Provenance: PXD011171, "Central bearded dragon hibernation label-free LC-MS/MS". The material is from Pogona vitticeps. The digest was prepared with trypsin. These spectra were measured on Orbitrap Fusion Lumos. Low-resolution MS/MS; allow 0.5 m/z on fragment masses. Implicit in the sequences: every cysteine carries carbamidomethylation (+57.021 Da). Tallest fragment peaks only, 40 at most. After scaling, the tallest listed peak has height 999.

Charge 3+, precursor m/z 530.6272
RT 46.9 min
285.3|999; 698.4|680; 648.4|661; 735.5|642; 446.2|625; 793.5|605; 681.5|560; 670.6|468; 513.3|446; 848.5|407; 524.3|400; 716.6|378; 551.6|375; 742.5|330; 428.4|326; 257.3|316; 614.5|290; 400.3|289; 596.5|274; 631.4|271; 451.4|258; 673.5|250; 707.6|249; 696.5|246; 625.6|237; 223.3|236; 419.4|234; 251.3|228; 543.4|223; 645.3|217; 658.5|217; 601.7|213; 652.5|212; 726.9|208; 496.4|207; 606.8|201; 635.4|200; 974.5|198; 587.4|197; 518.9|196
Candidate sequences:
1) HIVTYKLSPFEQK: high
Elemental formula: C75H116N18O20 | Share of listed intensity explained: 42% | Backbone bonds with an ion: 9 of 12 | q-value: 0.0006 | Protein match: Cytochrome b-c1 complex subunit 8 (UQCRQ, A0A6J0TXB8) | Residues: 13-25
Explained peaks:
285.3|999 [none]; 698.4|680 [none]; 648.4|661 [y5+]; 735.5|642 [y6+]; 446.2|625 [none]; 793.5|605 [none]; 681.5|560 [none]; 670.6|468 [y11++]; 513.3|446 [none]; 848.5|407 [y7+]; 524.3|400 [none]; 716.6|378 [none]; 551.6|375 [y4+]; 742.5|330 [b6+]; 428.4|326 [b7++]; 257.3|316 [y2-H2O+]; 614.5|290 [b5+]; 400.3|289 [none]; 596.5|274 [b5-H2O+]; 631.4|271 [y5-NH3+]; 451.4|258 [b4+]; 673.5|250 [none]; 707.6|249 [none]; 696.5|246 [none]; 625.6|237 [none]; 223.3|236 [a2+]; 419.4|234 [b7-H2O++]; 251.3|228 [b2+]; 543.4|223 [none]; 645.3|217 [none]; 658.5|217 [b11++]; 601.7|213 [none]; 652.5|212 [none]; 726.9|208 [y12++]; 496.4|207 [none]; 606.8|201 [none]; 635.4|200 [none]; 974.5|198 [none]; 587.4|197 [none]; 518.9|196 [none]